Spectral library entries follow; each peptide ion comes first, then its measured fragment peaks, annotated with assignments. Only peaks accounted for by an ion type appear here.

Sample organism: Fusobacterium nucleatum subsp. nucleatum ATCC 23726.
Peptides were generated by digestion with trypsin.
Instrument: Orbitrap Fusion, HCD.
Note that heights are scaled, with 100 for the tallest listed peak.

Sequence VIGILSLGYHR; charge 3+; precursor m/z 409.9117
BEGIN PEAKS
	136.076(100) [immonium Y]
	158.093(1) [y1-NH3]
	175.119(8) [y1]
	185.165(12) [a2]
	213.160(2) [b2]
	238.123(2) [y3^2]
	258.146(1) [int(SLG)]
	270.182(2) [b3]
	284.198(2) [int(IGI)]
	295.149(4) [y2-NH3]
	312.179(2) [y2]
	358.152(1) [int(GYH)]
	475.242(2) [y3]
	515.238(2) [y4-NH3]
	532.264(13) [y4]
	645.348(6) [y5]
	714.370(1) [y6-H2O]
	715.356(1) [y6-NH3]
	732.381(14) [y6]
	845.465(7) [y7]
END PEAKS
ID confidence: 0.99

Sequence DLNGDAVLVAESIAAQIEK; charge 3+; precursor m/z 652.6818
BEGIN PEAKS
	171.113(8) [int(AV)]
	172.072(7) [int(NG)]
	173.092(7) [int(AE-CO)]
	185.165(7) [int(VL-CO)]
	200.103(13) [int(AQ)]
	201.088(16) [int(AE)]
	201.124(100) [a2]
	213.160(7) [int(VL)]
	229.119(18) [b2]
	244.093(7) [int(GDA)]
	258.145(14) [y2-H2O]
	270.109(13) [int(AES-H2O)]
	271.141(27) [int(AAQ)]
	272.161(6) [int(SIA)]
	276.156(16) [y2]
	284.198(6) [int(AVL)]
	286.140(6) [int(DAV)]
	287.099(12) [int(NGD)]
	288.120(6) [int(AES)]
	343.162(11) [b3]
	358.137(14) [int(NGDA)]
	384.225(13) [int(IAAQ)]
	389.241(24) [y3]
	400.183(8) [b4]
	499.289(7) [y4-H2O]
	500.273(12) [y4-NH3]
	515.211(6) [b5]
	517.299(17) [y4]
	569.222(13) [b6-NH3]
	586.249(13) [b6]
	588.337(45) [y5]
	659.374(81) [y6]
	667.306(8) [b7-H2O]
	668.292(19) [b7-NH3]
	685.317(26) [b7]
	772.459(22) [y7]
	780.391(8) [b8-H2O]
	781.377(12) [b8-NH3]
	798.401(21) [b8]
	859.491(39) [y8]
	897.470(8) [b9]
	970.522(6) [y9-H2O]
	988.533(20) [y9]
	1059.570(29) [y10]
	1158.638(9) [y11]
	1271.723(6) [y12]
END PEAKS
ID confidence: 0.99

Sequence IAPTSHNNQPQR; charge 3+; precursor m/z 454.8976
BEGIN PEAKS
	157.134(100) [a2]
	158.093(15) [y1-NH3]
	175.119(74) [y1]
	185.128(33) [b2]
	286.151(22) [y2-NH3]
	383.204(43) [y3-NH3]
	400.231(86) [y3]
	482.226(16) [b9^2]
	490.732(14) [y8^2]
	528.290(40) [y4]
	589.783(28) [y10^2]
	625.297(14) [y11^2]
	980.454(15) [y8]
	1081.501(17) [y9]
END PEAKS
ID confidence: 0.90

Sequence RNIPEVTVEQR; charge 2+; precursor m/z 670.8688
BEGIN PEAKS
	157.109(17) [y1-H2O]
	158.093(8) [y1-NH3]
	175.119(37) [y1]
	201.124(5) [int(VT)]
	227.103(7) [int(PE)]
	254.125(21) [b2-NH3]
	271.152(10) [b2]
	286.152(14) [y2-NH3]
	303.178(81) [y2]
	356.241(11) [a3]
	357.178(6) [int(VEQ)]
	384.236(13) [b3]
	593.307(6) [b5-NH3]
	610.333(23) [b5]
	632.339(6) [y5]
	661.865(8) [prec-H2O^2]
	662.357(100) [prec-NH3^2]
	709.401(14) [b6]
	731.408(20) [y6]
	792.438(8) [b7-H2O]
	810.449(18) [b7]
	881.523(17) [a8]
	909.518(14) [b8]
	957.502(60) [y8]
	1010.565(22) [a9]
	1021.536(10) [b9-NH3]
	1038.560(51) [b9]
	1070.587(15) [y9]
	1138.622(9) [a10]
	1166.618(11) [b10]
	1184.630(24) [y10]
END PEAKS
ID confidence: 0.99

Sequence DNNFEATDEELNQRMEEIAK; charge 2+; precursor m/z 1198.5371
BEGIN PEAKS
	200.140(17) [y2-H2O]
	201.124(9) [y2-NH3]
	212.067(14) [b2-H2O]
	213.051(11) [b2-NH3]
	218.150(48) [y2]
	228.135(14) [int(LN)]
	230.077(100) [b2]
	234.124(20) [int(NF-CO)]
	262.119(16) [int(NF)]
	277.119(15) [int(FE)]
	316.126(9) [a3]
	326.110(8) [b3-H2O]
	327.094(26) [b3-NH3]
	331.235(18) [y3]
	344.121(70) [b3]
	348.156(9) [int(FEA)]
	391.162(14) [int(NFE)]
	460.277(13) [y4]
	463.195(18) [a4]
	491.190(32) [b4]
	603.207(15) [b5-NH3]
	620.234(14) [b5]
	775.295(8) [b7-NH3]
	876.460(12) [y7]
	1004.523(13) [y8]
	1118.565(22) [y9]
	1231.651(30) [y10]
	1360.687(15) [y11]
	1489.734(22) [y12]
	1604.763(19) [y13]
	1605.767(21) [y13+i]
	1705.813(22) [y14]
	1776.862(25) [y15]
	1905.893(8) [y16]
	1906.893(13) [y16+i]
END PEAKS
ID confidence: 0.99